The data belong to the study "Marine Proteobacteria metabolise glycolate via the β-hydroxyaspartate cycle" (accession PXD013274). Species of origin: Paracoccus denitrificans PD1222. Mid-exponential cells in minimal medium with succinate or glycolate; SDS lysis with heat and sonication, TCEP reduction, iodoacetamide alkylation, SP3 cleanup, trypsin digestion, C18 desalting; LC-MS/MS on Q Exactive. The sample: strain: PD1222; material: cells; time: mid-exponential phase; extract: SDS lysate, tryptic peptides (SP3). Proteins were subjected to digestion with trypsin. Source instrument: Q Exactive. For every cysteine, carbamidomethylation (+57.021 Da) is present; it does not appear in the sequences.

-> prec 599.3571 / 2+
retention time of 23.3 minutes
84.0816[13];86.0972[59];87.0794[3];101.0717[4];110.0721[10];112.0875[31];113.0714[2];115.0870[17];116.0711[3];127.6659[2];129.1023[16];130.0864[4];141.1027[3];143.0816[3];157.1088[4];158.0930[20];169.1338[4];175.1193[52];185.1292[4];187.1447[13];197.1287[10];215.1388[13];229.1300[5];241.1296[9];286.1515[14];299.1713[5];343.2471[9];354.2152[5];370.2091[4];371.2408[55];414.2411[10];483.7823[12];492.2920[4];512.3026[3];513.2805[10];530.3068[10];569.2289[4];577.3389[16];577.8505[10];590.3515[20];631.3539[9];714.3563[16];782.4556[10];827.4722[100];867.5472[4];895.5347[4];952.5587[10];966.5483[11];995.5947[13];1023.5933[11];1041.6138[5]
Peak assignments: 827.4722 (y9), 86.0972 (immonium L/I), 371.2408 (b3), 175.1193 (y1), 112.0875 (immonium R-NH3), 158.0930 (y1-NH3), 590.3515 (precursor-H2O^2+), 286.1515 (y3-NH3), 995.5947 (a11), 187.1447 (a2), 215.1388 (b2), 483.7823 (y10-NH3^2+), 966.5483 (y10-NH3), 1023.5933 (b11), 513.2805 (y6-NH3), 530.3068 (y6), 414.2411 (y9^2+), 782.4556 (b8), 952.5587 (b10), 197.1287 (b2-H2O), 631.3539 (y7), 343.2471 (a3), 299.1713 (internal GLGA), 354.2152 (b3-NH3), 229.1300 (y2-NH3), 157.1088 (y1-H2O), 492.2920 (y10^2+), 895.5347 (b9), 867.5472 (a9), 512.3026 (b11^2+)
Sequence: LTRPVTGGLGAR
Confidence: 99%
Alternative assignments: none found
PTMs: none
Elemental formula: C51H92N18O15
Calculated mass: 1196.6990 Da
Intensity explained: 78%
Bonds covered: 8 of 11
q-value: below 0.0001
Measured neutral mass: 1196.700 Da
Order taken from the database: L1-T2, P4-V5